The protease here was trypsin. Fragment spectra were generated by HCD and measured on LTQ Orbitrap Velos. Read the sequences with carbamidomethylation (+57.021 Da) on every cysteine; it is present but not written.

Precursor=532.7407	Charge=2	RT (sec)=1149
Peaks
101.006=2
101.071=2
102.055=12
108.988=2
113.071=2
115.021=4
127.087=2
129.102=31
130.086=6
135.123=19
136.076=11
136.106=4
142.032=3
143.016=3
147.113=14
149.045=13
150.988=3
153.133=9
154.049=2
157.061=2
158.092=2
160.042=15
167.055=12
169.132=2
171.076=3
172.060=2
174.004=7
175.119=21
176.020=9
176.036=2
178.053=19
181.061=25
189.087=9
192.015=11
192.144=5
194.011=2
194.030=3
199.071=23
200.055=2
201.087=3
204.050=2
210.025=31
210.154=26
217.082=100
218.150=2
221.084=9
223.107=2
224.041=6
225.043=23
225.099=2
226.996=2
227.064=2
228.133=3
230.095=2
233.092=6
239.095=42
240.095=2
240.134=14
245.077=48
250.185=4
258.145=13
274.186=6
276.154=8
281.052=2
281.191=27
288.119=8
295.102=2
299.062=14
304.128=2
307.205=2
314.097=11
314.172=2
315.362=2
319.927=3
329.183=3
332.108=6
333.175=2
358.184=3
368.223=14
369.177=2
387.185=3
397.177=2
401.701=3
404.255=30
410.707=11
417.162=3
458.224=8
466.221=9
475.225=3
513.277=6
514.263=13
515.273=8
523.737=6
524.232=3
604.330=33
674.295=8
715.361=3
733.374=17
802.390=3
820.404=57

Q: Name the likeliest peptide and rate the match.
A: DESEAEKEK [high]

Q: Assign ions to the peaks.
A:
a2: 217.08
y7: 820.40
b2: 245.08
y5: 604.33
y1-H2O: 129.10
y3: 404.26
y6: 733.37
y1: 147.11
y2-H2O: 258.15
E immonium: 102.06
y7++: 410.71
b3-H2O: 314.10
y8-H2O++: 466.22
y2: 276.15
internal-SEA: 288.12
internal-EAEK: 458.22
y1-NH3: 130.09
b3: 332.11
p-H2O++: 523.74
y8++: 475.23
p-NH3++: 524.23
internal-ESEA: 417.16
internal-AEK: 329.18
y7-H2O++: 401.70
y6-H2O++: 358.18
internal-EKE: 387.19
y6-H2O: 715.36
y7-H2O: 802.39
b2-H2O: 227.06
internal-EKE-H2O: 369.18

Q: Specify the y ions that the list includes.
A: y1, y2, y3, y5, y6, y7 and y8.

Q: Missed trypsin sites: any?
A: 1 skipped, after K7.